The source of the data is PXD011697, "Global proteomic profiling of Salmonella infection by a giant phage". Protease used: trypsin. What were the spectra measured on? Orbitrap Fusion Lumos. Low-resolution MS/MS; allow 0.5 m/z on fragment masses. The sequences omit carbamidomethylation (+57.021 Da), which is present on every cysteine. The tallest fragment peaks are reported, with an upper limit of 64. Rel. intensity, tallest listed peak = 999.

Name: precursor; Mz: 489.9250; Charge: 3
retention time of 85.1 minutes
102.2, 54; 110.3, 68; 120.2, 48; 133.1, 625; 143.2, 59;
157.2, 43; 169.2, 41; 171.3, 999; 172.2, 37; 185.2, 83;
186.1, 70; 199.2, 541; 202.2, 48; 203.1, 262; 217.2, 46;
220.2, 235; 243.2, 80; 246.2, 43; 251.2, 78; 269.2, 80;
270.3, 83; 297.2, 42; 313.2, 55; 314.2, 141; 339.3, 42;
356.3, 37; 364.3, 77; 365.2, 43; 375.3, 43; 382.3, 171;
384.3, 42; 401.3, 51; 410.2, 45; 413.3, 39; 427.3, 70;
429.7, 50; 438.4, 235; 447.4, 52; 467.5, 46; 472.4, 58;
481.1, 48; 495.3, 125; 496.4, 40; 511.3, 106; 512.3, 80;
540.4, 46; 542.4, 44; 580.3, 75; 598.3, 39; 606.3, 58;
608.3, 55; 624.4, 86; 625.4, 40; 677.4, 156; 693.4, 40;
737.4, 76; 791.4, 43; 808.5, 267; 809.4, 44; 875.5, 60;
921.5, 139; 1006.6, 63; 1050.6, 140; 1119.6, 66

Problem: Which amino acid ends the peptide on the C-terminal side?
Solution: Asparagine [N].

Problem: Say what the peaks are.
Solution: 110.3 [H immonium]; 133.1 [y1]; 171.3 [a2]; 199.2 [b2]; 202.2 [y2-H2O]; 203.1 [y2-NH3]; 220.2 [y2]; 270.3 [b3]; 313.2 [b6++]; 356.3 [a4]; 384.3 [b4]; 438.4 [b8++]; 875.5 [b8]; 1006.6 [b9]

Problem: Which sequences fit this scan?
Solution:
* VVANQIIHMLESN 0.99

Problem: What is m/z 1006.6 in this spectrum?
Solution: m/z 1006.6 is identified as b9, representing the first 9 residues (VVANQIIHM), charge 1+.